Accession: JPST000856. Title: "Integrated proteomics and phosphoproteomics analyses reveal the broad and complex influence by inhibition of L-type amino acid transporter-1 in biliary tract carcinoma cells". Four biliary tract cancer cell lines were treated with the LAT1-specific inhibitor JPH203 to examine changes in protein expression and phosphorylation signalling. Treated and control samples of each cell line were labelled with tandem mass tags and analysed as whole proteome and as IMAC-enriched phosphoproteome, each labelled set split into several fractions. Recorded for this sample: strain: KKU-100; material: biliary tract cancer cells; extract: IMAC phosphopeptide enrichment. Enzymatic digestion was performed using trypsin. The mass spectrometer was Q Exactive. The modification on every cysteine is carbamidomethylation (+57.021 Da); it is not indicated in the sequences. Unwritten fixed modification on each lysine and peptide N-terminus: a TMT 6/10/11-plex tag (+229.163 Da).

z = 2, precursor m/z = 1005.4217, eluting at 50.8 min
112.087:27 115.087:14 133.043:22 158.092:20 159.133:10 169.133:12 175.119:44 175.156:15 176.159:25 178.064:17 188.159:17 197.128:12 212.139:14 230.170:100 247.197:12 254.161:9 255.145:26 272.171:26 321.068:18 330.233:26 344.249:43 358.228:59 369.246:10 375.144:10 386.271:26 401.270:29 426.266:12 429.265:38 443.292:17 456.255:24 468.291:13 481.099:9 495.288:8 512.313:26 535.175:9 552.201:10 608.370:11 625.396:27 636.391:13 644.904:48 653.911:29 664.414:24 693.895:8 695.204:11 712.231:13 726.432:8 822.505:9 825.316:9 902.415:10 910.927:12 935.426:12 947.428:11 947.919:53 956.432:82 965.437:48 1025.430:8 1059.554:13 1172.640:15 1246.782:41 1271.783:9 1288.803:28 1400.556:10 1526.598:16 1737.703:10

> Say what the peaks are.
112.087 -> Imm-R-NH3, 133.043 -> Imm-C(cam), 158.092 -> y1-NH3+, 175.119 -> y1+, 230.170 -> tag ion, 375.144 -> y3-NH3+, 386.271 -> b1+, 426.266 -> b2-NH3+, 443.292 -> b2+, 481.099 -> internal CCC, 512.313 -> b3-H3PO4+, 535.175 -> y4-NH3+, 552.201 -> y4+, 695.204 -> y5-NH3+, 712.231 -> y5+, 825.316 -> y6+, 956.432 -> precursor-H3PO4++, 1025.430 -> y8+, 1400.556 -> y12+, 1526.598 -> y14-H3PO4+

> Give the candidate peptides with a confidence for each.
RGS[Phospho]GSACSLLCCCGR
P(correct): 0.95

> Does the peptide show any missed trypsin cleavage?
1, after R1.

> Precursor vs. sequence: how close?
The theoretical value, m/z 1005.4225, yields a relative error of -0.8 ppm.

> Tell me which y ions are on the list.
y1, y4, y5, y6, y8 and y12.

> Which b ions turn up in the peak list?
b1 and b2.